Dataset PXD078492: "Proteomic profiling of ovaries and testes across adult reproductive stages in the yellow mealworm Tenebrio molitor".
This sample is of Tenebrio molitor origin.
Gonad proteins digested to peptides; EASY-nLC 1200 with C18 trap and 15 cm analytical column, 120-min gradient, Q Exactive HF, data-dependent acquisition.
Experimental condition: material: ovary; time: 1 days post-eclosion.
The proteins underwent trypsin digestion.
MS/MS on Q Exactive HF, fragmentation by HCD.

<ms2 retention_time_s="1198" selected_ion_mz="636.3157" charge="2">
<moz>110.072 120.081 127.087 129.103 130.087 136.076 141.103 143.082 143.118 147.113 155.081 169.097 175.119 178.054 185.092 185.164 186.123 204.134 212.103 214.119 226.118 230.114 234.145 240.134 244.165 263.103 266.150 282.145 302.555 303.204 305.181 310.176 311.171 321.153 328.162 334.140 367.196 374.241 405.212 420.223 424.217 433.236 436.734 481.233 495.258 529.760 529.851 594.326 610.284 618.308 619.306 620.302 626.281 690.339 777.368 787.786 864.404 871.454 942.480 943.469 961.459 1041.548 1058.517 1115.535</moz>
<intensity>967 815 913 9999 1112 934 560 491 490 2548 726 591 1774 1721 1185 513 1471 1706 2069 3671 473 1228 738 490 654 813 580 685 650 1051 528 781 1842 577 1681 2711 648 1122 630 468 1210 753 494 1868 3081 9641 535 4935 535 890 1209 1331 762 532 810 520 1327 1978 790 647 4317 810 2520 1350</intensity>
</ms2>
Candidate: [Carbamidomethyl]-VGPPSSAADQASK
Certainty: 90%
Competing matches: -
Elemental formula: C52H86N16O21; Monoisotopic mass: 1270.6153 Da; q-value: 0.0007; Protein: Ras-related protein Rab-1A (GEV33_011790, A0A8J6HAU1); Neutral mass: 1270.617 Da; Order not fixed by the main ion series: A8-Q10
Peak identities: 147.113: y(1); 234.145: y(2); 305.181: y(3); 619.306: y(6); 690.339: y(7); 777.368: y(8); 864.404: y(9); 961.459: y(10); 481.233: y(10)(2+); 1058.517: y(11); 529.760: y(11)(2+); 1115.535: y(12); 214.119: b(2); 311.171: b(3); 495.258: b(5); 130.087: y(1)-17; 129.103: a(1); 186.123: a(2); 127.087: internal-GP-28; 143.082: internal-AA; 155.081: internal-GP; 185.092: internal-PS; 212.103: internal-SAA-18; 230.114: internal-SAA; 282.145: internal-PPS